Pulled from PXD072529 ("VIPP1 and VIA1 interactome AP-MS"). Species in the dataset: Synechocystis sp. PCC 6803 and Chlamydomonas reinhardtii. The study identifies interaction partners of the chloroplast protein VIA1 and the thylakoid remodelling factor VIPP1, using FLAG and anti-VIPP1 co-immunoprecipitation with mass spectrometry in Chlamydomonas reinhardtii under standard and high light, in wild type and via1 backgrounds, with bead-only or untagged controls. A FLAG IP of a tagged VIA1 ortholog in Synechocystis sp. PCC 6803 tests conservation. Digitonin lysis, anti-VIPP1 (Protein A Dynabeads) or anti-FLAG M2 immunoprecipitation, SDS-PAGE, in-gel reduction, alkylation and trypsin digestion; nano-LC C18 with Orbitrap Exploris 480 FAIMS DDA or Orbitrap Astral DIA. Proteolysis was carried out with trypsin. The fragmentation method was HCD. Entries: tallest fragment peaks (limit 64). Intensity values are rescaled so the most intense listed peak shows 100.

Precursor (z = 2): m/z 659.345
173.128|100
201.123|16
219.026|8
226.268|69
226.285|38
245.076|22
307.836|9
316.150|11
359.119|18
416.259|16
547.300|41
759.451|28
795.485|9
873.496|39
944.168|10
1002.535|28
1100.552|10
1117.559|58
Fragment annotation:
416.259,y3
547.300,y4
759.451,y6
873.496,y7
1002.535,y8
1117.559,y9
201.123,b2
316.150,b3
173.128,a2
245.076,internal-DE
359.119,internal-DEN
Best hit: SLDENVLMQLR
Probability correct: 99%
Chemical formula: C55H96N16O19S; Theoretical neutral mass: 1316.6758 Da; Cleavages seen: 6 of 10; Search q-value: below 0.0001; Protein: Eukaryotic translation initiation factor 3 subunit L (CHLRE_17g697450v5, A0A2K3CNQ0); Location: 323-333; Species: Chlamydomonas reinhardtii; Observed mass: 1316.675 Da; Residues whose order the peaks leave open: S1-L2, V6-L7, Q9-R11